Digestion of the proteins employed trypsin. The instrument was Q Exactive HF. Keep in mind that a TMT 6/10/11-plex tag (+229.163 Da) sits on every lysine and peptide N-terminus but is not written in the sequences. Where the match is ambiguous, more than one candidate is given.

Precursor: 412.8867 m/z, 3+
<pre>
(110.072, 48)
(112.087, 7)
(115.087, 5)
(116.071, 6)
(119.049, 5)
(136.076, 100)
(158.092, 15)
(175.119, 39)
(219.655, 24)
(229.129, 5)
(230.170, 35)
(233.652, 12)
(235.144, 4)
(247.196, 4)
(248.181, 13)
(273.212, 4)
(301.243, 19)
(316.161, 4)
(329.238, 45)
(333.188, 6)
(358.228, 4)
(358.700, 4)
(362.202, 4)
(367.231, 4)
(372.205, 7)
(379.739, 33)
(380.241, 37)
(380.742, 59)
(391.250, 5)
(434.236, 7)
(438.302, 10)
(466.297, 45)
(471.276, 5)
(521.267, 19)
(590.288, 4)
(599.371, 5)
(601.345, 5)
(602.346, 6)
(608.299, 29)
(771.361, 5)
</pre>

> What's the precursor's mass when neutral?
1235.638 Da, where the mass equals 3 times (m/z − 1.00728).

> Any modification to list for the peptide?
No modifications to list.

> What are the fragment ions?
{"immonium H": 110.072, "immonium R-NH3": 112.087, "immonium Y": 136.076, "y1-NH3+": 158.092, "y1+": 175.119, "y2-NH3+": 229.129, "cleaved tag": 230.170, "b2++": 233.652, "a1+": 301.243, "y3-NH3+": 316.161, "b1+": 329.238, "y3+": 333.188, "b4++": 358.700, "y4+": 434.236, "a2+": 438.302, "b2+": 466.297, "y5+": 521.267, "y6-H2O+": 590.288, "y6+": 608.299, "y7+": 771.361}

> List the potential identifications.
1. VHYSSTSAR (99%)